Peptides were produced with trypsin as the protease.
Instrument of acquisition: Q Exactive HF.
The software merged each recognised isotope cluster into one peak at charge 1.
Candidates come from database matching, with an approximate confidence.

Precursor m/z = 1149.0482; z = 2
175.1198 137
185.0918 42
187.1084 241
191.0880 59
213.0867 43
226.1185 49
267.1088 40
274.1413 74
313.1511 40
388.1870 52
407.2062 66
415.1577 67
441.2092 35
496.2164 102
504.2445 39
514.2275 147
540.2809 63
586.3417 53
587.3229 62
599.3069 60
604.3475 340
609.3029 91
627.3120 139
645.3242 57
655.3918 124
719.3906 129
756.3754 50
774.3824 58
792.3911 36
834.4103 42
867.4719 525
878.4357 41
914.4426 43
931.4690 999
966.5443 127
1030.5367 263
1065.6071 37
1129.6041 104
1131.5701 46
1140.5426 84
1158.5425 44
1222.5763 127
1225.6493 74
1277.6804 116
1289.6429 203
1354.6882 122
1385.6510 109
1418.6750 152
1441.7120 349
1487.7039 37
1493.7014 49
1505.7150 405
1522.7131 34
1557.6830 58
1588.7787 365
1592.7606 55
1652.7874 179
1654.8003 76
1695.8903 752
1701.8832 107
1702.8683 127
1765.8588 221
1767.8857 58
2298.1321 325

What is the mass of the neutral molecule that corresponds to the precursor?
With 1.00728 as the proton mass, (m/z − 1.00728) × 2 = 2296.082 Da.

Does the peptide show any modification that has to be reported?
Yes, the following: carbamidomethylation on C12 and oxidation on M20.

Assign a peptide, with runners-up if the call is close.
1. GSGSGSVLFSEC[Carbamidomethyl]VVPDNALM[Oxidation]VR: 99%

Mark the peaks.
y8 = 931.4690, y8-CH4SO = 867.4719, y13 = 1505.7150, y14-CH4SO = 1588.7787, y13-CH4SO = 1441.7120, y9 = 1030.5367, y15 = 1765.8588, y11 = 1289.6429, y14 = 1652.7874, y12 = 1418.6750, b7-H2O = 514.2275, b8-H2O = 627.3120, y1 = 175.1198, y6 = 719.3906, y9-CH4SO = 966.5443, y6-CH4SO = 655.3918, y12-CH4SO = 1354.6882, y10 = 1129.6041, prec-NH3^2 = 1140.5426, b6-H2O = 415.1577, b9-H2O = 774.3824, b8 = 645.3242, y8-NH3 = 914.4426, y7 = 834.4103, y10-CH4SO = 1065.6071, y13-H2O = 1487.7039, b9 = 792.3911

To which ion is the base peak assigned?
m/z 931.4690 corresponds to y8, i.e. the last 8 residues (PDNALMVR), charge 1+.